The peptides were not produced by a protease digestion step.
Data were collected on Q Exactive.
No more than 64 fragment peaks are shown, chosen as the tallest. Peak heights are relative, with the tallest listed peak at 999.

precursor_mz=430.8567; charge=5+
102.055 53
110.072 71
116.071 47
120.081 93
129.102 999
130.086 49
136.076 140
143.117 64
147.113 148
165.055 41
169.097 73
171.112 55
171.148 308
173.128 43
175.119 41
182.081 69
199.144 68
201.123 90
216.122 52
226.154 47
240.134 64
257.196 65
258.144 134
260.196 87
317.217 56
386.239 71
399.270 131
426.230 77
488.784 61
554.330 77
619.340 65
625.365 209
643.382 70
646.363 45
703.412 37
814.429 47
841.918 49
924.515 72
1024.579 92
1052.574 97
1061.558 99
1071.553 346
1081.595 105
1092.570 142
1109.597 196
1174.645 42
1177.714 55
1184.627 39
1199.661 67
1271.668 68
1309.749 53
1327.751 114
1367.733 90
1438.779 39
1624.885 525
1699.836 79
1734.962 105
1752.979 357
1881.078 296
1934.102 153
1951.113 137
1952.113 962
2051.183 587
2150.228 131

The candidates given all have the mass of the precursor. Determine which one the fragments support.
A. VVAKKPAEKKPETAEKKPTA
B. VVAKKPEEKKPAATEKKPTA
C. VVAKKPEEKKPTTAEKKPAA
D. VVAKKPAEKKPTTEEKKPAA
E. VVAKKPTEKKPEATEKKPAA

Option: D; peptide: VVAKKPAEKKPTTEEKKPAA.

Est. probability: 99%
Matched peaks:
102.055: immonium E
143.117: VA-CO internal
169.097: PA internal
171.112: VA internal
171.148: a2
199.144: b2
226.154: KP internal
240.134: y3-H2O
257.196: KK internal
258.144: y3
386.239: y4
554.330: PAEKK internal
625.365: y6-H2O
643.382: y6
1199.661: y11
1309.749: y12-H2O
1327.751: y12
1438.779: y13-H2O
1624.885: y15
1734.962: y16-H2O
1752.979: y16
1881.078: y17
1934.102: y18-H2O
1952.113: y18
2051.183: y19